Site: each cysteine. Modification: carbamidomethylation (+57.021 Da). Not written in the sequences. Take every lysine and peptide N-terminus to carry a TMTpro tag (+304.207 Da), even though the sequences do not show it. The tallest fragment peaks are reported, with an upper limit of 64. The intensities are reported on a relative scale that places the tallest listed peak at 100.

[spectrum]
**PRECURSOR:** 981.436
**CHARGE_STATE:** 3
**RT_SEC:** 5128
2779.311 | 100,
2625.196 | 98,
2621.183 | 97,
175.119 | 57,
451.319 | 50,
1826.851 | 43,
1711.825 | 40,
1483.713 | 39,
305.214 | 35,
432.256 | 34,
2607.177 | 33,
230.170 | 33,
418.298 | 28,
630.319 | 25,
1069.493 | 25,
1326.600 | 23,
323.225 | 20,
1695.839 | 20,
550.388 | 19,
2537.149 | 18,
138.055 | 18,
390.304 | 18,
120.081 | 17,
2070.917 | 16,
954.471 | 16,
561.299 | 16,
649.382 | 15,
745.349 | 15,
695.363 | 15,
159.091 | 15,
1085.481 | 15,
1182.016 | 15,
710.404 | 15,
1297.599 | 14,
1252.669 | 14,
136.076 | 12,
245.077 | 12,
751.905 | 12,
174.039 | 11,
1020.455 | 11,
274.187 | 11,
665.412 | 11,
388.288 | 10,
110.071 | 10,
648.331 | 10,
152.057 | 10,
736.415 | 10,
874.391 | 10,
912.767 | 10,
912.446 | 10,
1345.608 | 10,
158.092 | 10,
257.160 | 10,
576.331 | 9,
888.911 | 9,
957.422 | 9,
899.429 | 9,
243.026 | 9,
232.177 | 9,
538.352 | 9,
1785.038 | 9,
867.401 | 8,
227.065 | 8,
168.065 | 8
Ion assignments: 175.119: y1 +R | 274.187: y2 +V | 432.256: y4 +GT | 561.299: y5 +E | 418.298: b1 +L | 710.404: b3 +YE | 954.471: b5 +ED | 1069.493: b6 +D | 1297.599: b8 +LD | 1695.839: b11 +RLE | 912.446: b12^2+ +Q | 158.092: y1-NH3 | 257.160: y2-NH3 | 630.319: y6-H3PO4 | 745.349: y7-H3PO4 | 874.391: y8-H3PO4 | 390.304: a1 | 136.076: imm. Y | 305.214: tag ion
First choice: LYEEDDLDRLEQM(ox)EDS(ph)EGTVR (99%)
Mods: oxidation on M13 and phosphorylation on S16; Formula: C112[13C]7H190N29[15N]2O51PS; Monoisotopic mass: 2941.2861 Da; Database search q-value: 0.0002; Protein: Liprin-beta-1 (Ppfibp1, Q8C8U0); Location: 908-928

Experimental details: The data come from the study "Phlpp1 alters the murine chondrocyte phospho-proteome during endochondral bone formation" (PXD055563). The sample material stems from Mus musculus. Recorded for this sample: material: chondrocytes; extract: phosphopeptide enriched (Fe-NTA); fraction: 03. Peptides were generated by digestion with trypsin. Tandem mass spectra were obtained on Orbitrap Fusion Lumos.